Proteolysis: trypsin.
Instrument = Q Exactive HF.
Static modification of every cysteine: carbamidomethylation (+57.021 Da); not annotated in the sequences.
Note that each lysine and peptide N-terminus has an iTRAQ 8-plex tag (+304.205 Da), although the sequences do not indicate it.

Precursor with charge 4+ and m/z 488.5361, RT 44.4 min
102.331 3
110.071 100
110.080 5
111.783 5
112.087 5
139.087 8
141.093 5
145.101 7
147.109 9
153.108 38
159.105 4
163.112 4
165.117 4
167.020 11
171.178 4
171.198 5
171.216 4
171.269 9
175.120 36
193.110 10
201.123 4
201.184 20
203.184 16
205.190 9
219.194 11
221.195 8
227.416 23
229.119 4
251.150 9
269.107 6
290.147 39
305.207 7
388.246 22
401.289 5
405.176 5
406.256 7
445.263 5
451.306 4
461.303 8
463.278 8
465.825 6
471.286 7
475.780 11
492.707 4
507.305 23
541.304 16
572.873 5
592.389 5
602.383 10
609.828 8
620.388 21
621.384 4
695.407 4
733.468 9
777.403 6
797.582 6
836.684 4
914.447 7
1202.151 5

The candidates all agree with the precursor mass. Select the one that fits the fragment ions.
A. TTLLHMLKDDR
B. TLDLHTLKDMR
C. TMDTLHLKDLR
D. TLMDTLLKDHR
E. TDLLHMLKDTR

Select A (TTLLHMLKDDR).

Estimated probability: 0.99
Fragment assignments:
mz,ion
110.07,imm. H
112.09,imm. R-NH3
175.12,y1
251.15,internal LH
269.11,internal HM
290.15,y2
405.18,y3
406.26,b1
475.78,y5++
507.31,b2
541.30,y6++
592.39,a3
602.38,b3-H2O
609.83,y7++
620.39,b3
733.47,b4